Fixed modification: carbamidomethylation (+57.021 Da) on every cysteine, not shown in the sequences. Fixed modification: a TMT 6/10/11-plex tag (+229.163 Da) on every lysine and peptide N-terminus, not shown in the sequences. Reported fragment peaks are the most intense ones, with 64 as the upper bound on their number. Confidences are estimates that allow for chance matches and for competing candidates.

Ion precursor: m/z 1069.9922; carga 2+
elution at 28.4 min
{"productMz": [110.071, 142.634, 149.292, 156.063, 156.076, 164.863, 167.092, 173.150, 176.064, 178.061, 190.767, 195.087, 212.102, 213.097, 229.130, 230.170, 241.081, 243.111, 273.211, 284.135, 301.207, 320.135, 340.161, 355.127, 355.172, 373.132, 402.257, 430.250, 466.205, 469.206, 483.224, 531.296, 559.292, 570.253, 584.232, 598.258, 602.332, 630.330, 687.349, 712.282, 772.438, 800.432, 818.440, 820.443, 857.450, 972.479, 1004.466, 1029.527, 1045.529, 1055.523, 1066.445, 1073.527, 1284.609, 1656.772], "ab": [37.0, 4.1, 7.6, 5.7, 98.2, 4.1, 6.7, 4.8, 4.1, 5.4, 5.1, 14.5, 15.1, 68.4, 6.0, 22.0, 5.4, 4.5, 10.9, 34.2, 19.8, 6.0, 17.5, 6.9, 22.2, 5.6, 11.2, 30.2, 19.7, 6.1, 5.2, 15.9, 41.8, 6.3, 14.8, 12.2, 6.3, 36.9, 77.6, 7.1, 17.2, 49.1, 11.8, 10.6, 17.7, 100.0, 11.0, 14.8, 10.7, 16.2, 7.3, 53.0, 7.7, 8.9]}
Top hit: AEEAGIGDTPNQEDQAAGH
Match confidence: 0.99
Runners-up: nothing close
Modified residues: only the fixed ones
Monoisotopic mass: 2137.9715 Da
Explained intensity: 87%
Bond coverage: 16 of 18
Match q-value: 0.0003
Organism: Mus musculus
Termini: one end was not made by the enzyme
Order not fixed by the main ion series: P10-N11, Q12-E13
Fragment assignments: 156.076 y1, 213.097 y2, 284.135 y3, 355.172 y4, 483.224 y5, 598.258 y6, 1066.445 y10, 301.207 b1, 430.250 b2, 559.292 b3, 630.330 b4, 687.349 b5, 800.432 b6, 857.450 b7, 972.479 b8, 1073.527 b9, 1284.609 b11, 1656.772 b14, 195.087 y2-H2O, 466.205 y5-NH3, 1055.523 b9-H2O, 273.211 a1, 402.257 a2, 531.296 a3, 602.332 a4, 772.438 a6, 1045.529 a9, 212.102 PN internal, 340.161 PNQ internal, 373.132 QED internal, 469.206 PNQE internal, 584.232 PNQED internal, 110.071 immonium H, 230.170 whole tag

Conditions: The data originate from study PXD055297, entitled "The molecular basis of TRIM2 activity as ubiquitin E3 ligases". Species in the dataset: Homo sapiens and Mus musculus. Digestion enzyme: trypsin. Which fragmentation method? HCD.